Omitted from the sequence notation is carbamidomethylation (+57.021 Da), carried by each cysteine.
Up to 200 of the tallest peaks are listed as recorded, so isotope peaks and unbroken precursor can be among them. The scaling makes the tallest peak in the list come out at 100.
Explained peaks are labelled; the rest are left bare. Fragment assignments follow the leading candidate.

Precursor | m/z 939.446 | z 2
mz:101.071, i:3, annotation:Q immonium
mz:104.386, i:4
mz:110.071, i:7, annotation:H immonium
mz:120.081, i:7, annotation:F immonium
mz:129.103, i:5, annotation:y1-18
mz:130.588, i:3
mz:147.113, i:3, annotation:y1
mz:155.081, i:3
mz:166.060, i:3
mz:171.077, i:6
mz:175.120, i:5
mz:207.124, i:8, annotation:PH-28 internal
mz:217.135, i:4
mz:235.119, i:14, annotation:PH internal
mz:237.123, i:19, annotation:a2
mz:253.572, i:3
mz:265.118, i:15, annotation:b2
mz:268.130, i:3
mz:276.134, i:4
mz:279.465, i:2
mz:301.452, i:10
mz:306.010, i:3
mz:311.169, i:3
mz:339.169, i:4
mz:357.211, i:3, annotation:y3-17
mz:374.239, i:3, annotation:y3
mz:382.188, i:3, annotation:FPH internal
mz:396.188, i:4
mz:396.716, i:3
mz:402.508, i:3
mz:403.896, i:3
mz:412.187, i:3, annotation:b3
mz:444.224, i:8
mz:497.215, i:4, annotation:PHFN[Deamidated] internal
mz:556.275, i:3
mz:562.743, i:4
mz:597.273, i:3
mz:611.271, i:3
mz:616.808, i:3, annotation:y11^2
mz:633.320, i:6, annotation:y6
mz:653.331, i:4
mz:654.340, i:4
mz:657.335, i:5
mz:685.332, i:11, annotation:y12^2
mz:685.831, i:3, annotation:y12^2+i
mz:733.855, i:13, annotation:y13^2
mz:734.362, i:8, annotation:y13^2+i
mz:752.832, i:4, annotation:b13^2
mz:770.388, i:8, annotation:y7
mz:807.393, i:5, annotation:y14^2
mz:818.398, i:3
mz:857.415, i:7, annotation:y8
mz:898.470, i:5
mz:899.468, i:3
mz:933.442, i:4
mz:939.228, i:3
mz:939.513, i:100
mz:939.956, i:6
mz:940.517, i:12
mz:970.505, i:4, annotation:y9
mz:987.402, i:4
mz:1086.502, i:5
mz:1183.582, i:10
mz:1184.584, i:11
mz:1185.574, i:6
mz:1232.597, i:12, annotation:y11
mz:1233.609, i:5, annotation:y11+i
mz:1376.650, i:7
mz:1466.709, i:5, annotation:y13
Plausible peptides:
1. TYFPHFN[Deamidated]LSHGSDQVK	0.95
Chemical formula: C86H120N22O26
Monoisotopic mass: 1876.8744 Da
Precursor neutral mass: 1876.877 Da

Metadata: The sample comes from Sus scrofa domesticus. Digestion enzyme: trypsin. Instrument used: Q Exactive HF. Fragmentation used: HCD.